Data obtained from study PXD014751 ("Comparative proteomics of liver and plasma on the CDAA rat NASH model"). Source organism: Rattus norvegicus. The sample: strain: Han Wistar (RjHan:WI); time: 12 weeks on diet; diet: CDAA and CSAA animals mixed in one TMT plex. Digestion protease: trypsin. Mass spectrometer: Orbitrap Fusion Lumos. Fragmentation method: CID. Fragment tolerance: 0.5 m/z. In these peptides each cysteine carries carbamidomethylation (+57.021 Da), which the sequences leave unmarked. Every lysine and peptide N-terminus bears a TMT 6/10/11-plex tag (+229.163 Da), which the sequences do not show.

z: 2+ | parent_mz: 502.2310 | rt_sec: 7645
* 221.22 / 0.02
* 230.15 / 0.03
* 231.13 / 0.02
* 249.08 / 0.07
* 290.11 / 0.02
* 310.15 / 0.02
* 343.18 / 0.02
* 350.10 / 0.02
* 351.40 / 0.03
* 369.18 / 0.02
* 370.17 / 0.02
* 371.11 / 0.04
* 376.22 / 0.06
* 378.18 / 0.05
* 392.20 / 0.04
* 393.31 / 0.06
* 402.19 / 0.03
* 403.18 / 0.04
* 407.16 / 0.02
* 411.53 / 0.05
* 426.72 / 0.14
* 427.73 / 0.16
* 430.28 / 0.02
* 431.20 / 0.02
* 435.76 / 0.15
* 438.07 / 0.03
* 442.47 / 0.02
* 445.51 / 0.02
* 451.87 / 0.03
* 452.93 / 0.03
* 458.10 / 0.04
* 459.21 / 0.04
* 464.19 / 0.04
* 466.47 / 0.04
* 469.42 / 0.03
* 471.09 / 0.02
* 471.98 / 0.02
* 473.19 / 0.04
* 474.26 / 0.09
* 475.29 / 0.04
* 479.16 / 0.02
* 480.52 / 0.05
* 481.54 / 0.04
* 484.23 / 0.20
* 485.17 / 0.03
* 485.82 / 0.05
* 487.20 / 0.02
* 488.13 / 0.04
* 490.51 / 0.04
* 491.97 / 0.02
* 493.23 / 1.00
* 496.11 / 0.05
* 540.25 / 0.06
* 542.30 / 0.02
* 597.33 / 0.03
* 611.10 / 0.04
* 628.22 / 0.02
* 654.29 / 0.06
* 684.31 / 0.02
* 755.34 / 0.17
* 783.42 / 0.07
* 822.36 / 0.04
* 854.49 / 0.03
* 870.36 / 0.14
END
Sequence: YFGGTDD
Posterior probability: 99%
Modifications: only the fixed ones
Calculated monoisotopic mass: 1002.4497 Da
Error: -2.3 ppm
Bonds covered: 6 of 6
From protein: Carboxylesterase 1D (Ces1d, P16303)
Position in protein: 401-407
Species: Rattus norvegicus
Observed mass: 1002.447 Da
Specificity: one end was not made by the enzyme
Identified fragments: {"249.08": "y2", "350.10": "y3", "464.19": "y5", "611.10": "y6", "393.31": "b1", "540.25": "b2", "597.33": "b3", "654.29": "b4", "755.34": "b5", "870.36": "b6", "493.23": "precursor-H2O^2"}